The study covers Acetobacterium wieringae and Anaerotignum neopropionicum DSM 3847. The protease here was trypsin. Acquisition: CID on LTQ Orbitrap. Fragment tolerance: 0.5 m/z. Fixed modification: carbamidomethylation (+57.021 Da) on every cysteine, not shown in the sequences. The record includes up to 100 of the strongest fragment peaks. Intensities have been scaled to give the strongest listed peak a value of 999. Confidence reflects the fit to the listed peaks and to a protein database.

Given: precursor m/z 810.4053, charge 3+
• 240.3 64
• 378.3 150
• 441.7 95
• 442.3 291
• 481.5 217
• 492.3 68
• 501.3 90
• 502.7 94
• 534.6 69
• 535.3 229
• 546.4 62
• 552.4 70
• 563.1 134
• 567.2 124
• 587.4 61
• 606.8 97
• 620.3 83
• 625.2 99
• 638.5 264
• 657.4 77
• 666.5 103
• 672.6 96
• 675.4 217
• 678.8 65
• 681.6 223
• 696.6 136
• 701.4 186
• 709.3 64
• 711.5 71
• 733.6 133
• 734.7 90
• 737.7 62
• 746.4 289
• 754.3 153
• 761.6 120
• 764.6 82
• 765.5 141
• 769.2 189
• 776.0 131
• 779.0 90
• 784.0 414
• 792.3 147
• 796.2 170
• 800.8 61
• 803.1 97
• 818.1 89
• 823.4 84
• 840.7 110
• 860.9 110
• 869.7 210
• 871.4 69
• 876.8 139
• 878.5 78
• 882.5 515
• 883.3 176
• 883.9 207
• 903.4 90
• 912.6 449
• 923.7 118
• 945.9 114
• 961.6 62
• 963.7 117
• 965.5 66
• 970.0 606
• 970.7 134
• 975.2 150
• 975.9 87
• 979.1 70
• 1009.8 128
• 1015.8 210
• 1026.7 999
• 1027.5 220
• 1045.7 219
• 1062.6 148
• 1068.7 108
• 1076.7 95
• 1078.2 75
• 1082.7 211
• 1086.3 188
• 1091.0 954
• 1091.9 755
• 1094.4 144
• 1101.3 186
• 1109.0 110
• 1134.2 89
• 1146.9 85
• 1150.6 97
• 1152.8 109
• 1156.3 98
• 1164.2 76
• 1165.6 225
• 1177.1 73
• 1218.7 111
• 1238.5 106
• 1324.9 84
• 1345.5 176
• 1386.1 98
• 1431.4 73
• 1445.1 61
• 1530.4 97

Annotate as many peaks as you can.
y_5 = 501.3, y_6 = 638.5, y_8 = 882.5, y_8++ = 441.7, y_12 = 1238.5, y_14++ = 733.6, y_15++ = 769.2, y_18++ = 912.6, y_19++ = 970.0, y_20++ = 1026.7, y_21++ = 1091.0, y_22+++ = 761.6, b_3 = 378.3, b_13++ = 681.6, b_11-H2O++ = 587.4, b_15-H2O++ = 765.5, y_6-H2O or y_12++ = 620.3, b_21-H2O++ or y_10 = 1068.7

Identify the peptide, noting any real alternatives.
FTELDSEAAVQGISVPFHPGAEK 0.99